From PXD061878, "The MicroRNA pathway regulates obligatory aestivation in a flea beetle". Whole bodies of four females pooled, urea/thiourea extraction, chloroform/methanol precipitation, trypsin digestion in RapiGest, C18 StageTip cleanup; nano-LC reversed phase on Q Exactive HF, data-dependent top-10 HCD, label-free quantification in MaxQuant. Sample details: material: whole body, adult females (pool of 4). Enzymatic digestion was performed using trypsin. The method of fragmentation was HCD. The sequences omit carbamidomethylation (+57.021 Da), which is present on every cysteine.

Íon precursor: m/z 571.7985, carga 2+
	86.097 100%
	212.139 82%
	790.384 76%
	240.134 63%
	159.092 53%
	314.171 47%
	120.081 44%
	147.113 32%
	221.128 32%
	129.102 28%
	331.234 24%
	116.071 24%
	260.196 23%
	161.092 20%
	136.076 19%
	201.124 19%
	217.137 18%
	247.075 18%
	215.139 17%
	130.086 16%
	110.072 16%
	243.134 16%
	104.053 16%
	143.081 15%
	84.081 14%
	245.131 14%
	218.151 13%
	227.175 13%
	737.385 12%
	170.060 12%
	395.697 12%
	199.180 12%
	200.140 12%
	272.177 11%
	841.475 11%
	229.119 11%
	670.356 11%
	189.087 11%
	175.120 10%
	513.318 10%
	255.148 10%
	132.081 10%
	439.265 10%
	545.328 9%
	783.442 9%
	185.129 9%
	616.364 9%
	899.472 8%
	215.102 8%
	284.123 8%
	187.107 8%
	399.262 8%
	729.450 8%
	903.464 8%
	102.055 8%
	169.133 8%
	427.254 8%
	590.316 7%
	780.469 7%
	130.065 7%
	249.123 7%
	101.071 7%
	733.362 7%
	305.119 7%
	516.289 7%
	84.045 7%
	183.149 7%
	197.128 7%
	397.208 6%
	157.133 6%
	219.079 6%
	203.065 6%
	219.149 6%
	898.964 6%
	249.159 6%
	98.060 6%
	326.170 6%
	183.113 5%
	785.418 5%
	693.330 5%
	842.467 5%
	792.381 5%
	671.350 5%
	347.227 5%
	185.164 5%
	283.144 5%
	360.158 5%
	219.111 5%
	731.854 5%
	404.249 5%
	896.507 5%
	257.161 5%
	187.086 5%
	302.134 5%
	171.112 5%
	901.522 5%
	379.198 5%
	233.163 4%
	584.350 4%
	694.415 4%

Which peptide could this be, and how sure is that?
MDILYNFVK (prob. 98%)

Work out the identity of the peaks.
ion	m/z
y1	147.113
y5	670.356
y6	783.442
b2	247.075
b3	360.158
y1-H2O	129.102
y1-NH3	130.086
a2	219.079
imm(K-NH3)	84.081
imm(L/I)	86.097
imm(M)	104.053
imm(F)	120.081
imm(Y)	136.076

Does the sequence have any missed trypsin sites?
The peptide contains none.